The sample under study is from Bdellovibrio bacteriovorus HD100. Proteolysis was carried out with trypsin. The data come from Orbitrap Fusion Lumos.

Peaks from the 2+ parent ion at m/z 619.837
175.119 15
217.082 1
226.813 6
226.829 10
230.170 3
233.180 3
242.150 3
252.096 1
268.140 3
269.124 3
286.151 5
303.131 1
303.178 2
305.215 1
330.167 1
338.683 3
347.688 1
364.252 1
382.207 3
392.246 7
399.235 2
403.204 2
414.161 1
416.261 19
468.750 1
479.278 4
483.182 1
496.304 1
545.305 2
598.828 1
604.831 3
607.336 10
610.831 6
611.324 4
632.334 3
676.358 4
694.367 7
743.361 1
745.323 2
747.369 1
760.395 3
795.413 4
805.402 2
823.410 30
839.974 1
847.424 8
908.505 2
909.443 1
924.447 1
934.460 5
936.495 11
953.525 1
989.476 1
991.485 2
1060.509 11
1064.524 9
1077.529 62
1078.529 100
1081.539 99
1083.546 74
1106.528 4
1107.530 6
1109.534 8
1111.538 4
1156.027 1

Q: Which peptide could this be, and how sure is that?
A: (+304.21)-SSQSELQR [confident, 99%]

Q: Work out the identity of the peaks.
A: 175.119 (y1), 286.151 (y2-NH3), 303.131 (int. SQS), 303.178 (y2), 305.215 (intact tag), 330.167 (int. SEL), 364.252 (a1), 392.246 (b1), 399.235 (y3-NH3), 416.261 (y3), 479.278 (b2), 545.305 (y4), 607.336 (b3), 610.831 (p-H2O++), 611.324 (p-NH3++), 632.334 (y5), 676.358 (b4-H2O), 694.367 (b4), 743.361 (y6-NH3), 760.395 (y6), 795.413 (a5), 805.402 (b5-H2O), 823.410 (b5), 847.424 (y7), 908.505 (a6), 936.495 (b6)

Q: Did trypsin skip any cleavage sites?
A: None.

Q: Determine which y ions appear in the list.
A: y1, y2, y3, y4, y5, y6 and y7.

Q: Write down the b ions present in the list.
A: b1, b2, b3, b4, b5 and b6.